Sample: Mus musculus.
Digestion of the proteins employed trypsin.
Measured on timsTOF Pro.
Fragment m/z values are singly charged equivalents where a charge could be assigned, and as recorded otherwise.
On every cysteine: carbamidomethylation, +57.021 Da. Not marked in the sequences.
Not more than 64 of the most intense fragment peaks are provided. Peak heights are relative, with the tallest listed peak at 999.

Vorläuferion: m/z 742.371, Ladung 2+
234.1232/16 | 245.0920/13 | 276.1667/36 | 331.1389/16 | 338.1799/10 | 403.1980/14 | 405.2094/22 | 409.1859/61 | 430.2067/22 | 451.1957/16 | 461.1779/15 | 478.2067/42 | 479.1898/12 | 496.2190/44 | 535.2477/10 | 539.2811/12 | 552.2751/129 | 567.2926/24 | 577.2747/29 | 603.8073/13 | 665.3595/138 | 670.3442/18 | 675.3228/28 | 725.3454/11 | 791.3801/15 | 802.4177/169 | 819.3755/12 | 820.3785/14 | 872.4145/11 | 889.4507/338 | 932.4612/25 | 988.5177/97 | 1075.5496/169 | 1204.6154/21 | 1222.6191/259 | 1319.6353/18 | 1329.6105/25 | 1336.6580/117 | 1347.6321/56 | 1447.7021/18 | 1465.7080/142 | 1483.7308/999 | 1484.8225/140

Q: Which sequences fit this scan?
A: FNFSVSHIFETR
Certainty: 0.99

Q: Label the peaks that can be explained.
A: 234.1232 -> a2, 245.0920 -> b2-NH3, 276.1667 -> y2, 338.1799 -> int(SHI), 405.2094 -> y3, 409.1859 -> b3, 478.2067 -> b4-H2O, 479.1898 -> b4-NH3, 496.2190 -> b4, 535.2477 -> y4-NH3, 552.2751 -> y4, 577.2747 -> b5-H2O, 665.3595 -> y5, 791.3801 -> a7, 802.4177 -> y6, 819.3755 -> b7, 889.4507 -> y7, 932.4612 -> b8, 988.5177 -> y8, 1075.5496 -> y9, 1204.6154 -> y10-H2O, 1222.6191 -> y10, 1319.6353 -> y11-NH3, 1336.6580 -> y11, 1483.7308 -> parent

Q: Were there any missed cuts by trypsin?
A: No, none.

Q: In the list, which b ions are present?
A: b3, b4, b7 and b8.

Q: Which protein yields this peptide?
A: Proteasome activator complex subunit 4 (Psme4, Q5SSW2), residues 610 to 621.